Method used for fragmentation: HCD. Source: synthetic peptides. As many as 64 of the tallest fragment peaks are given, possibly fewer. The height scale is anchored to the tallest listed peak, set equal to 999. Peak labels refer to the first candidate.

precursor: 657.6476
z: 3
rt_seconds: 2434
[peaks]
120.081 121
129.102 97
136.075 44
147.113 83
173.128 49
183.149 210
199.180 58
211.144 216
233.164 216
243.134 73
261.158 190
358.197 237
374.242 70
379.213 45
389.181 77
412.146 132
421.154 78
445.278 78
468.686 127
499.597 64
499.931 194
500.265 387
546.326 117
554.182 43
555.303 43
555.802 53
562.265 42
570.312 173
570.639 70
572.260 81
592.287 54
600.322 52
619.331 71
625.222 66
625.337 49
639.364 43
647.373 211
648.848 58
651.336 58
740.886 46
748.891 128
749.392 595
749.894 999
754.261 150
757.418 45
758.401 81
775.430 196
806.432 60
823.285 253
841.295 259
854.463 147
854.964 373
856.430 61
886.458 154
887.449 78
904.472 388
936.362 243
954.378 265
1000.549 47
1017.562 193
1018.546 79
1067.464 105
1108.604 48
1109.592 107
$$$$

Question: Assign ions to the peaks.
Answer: [(147.113, "y1 +K"), (261.158, "y2 +N"), (374.242, "y3 +L"), (445.278, "y4 +A"), (546.326, "y5 +T"), (647.373, "y6 +T"), (775.430, "y7 +Q"), (904.472, "y8 +E"), (1017.562, "y9 +I"), (554.182, "b5"), (625.222, "b6 +A"), (754.261, "b7 +E"), (841.295, "b8 +S"), (421.154, "b8^2+"), (954.378, "b9 +L"), (1067.464, "b10 +I"), (129.102, "y1-18"), (757.418, "y7-18"), (758.401, "y7-17"), (379.213, "y7-18^2+"), (886.458, "y8-18"), (887.449, "y8-17"), (1000.549, "y9-17"), (823.285, "b8-18"), (412.146, "b8-18^2+"), (936.362, "b9-18"), (468.686, "b9-18^2+"), (243.134, "internal IE")]

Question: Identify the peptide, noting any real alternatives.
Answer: DHDDAAESLIEQTTALNK, almost certain